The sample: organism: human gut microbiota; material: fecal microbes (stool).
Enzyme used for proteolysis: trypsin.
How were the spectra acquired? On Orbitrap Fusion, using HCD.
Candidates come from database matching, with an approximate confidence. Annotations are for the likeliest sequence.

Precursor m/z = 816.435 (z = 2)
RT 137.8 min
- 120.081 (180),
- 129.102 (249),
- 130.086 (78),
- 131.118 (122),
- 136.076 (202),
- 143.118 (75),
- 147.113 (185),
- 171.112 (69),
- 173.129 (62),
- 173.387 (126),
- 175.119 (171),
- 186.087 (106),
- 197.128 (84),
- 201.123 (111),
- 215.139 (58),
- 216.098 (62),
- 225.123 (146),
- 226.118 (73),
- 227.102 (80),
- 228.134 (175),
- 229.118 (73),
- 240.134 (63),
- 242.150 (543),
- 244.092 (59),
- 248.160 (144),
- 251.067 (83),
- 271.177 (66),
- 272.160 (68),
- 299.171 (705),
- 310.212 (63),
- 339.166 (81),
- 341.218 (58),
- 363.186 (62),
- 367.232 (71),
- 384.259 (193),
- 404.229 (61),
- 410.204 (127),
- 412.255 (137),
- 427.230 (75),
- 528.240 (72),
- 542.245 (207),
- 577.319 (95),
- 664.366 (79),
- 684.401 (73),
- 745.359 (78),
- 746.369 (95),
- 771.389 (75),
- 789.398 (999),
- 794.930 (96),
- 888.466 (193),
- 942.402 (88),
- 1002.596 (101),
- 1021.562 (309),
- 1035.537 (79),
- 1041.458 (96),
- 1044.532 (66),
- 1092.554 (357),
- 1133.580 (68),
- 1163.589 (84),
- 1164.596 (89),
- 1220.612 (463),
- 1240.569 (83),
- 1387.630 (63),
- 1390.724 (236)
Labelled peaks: 147.113 (y1); 248.160 (y2); 363.186 (y3); 577.319 (y5); 789.398 (y7); 888.466 (y8); 1035.537 (y9); 1092.554 (y10); 1163.589 (y11); 1220.612 (y12); 1390.724 (y14); 242.150 (b2); 299.171 (b3); 412.255 (b4); 129.102 (y1-H2O); 130.086 (y1-NH3); 771.389 (y7-H2O); 225.123 (b2-NH3); 271.177 (a3); 384.259 (a4); 143.118 (GI-CO internal); 171.112 (GI internal); 186.087 (QG internal); 197.128 (VP internal); 201.123 (LN[Deamidated]-CO internal); 215.139 (TL internal); 228.134 (GIG internal); 229.118 (LN[Deamidated] internal); 542.245 (PDTLN[Deamidated] internal); 120.081 (imm(F)); 1164.596 (y11+i)
Candidate: IQGIGAGFVPDTLN[Deamidated]TK (very strong, 99%)
Modifications: deamidation on N14 | Formula: C73H118N18O24 | Calculated mass: 1630.8566 Da | Observed mass: 1630.855 Da | Order taken from the database: I1-Q2, P10-D11, T12-L13